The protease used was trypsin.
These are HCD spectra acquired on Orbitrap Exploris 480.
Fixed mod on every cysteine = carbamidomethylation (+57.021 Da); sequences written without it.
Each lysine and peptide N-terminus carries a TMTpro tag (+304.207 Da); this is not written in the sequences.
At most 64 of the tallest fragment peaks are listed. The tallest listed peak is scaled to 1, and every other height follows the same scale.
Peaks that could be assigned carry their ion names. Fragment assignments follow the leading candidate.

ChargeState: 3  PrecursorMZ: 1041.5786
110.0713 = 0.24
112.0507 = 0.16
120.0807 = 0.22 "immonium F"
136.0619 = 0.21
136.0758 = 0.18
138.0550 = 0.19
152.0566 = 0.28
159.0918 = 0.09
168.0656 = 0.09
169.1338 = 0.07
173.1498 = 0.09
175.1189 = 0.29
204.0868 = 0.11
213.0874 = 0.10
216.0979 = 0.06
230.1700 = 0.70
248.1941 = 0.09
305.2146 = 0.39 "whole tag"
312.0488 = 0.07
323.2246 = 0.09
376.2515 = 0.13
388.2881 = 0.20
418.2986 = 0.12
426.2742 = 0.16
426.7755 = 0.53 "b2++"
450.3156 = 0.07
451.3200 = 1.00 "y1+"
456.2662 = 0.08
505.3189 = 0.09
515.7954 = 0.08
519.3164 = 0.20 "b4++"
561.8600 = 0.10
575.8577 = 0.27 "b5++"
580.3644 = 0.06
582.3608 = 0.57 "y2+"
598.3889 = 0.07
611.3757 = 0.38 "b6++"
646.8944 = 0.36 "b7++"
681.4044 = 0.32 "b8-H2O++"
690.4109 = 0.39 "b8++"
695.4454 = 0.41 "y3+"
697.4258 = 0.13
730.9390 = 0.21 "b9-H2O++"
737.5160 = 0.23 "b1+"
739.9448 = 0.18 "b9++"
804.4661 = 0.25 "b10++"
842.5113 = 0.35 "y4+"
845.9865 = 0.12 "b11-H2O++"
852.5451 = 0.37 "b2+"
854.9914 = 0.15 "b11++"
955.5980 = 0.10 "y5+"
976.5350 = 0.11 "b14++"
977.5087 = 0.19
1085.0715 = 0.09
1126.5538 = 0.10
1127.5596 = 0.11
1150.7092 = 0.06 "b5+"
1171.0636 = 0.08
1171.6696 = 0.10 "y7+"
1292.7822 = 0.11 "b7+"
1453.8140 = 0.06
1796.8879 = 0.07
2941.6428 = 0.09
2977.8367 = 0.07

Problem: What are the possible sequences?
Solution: KN(deam)GQLAASVETAGDSELFLMK
Posterior probability: 99%
Not ruled out: none found